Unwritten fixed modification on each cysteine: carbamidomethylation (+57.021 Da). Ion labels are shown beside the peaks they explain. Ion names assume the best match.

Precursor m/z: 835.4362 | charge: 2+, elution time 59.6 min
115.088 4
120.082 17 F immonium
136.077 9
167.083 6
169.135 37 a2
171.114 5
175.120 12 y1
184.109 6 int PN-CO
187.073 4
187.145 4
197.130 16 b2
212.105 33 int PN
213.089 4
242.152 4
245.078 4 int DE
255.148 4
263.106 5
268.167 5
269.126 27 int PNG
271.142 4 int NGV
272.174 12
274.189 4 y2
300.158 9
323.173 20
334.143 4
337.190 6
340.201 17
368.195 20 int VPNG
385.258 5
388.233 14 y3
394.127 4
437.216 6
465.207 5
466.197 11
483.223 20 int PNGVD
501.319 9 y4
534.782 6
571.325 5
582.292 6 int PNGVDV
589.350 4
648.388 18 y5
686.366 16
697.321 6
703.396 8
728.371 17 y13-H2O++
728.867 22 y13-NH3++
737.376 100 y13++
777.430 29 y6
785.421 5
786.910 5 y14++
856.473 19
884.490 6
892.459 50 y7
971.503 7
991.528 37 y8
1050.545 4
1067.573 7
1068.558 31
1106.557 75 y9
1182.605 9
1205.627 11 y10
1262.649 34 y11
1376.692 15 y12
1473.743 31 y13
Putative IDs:
1. PVPNGVDVDEFINVR	very strong
PTMs: none
Elemental formula: C74H116N20O24
Explained intensity: 70%
Bond coverage: 14 of 14
Taxon: Homo sapiens
Precursor neutral mass: 1668.858 Da
Order not shown by the fragments: none

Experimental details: organism=Homo sapiens. Method used for fragmentation: HCD.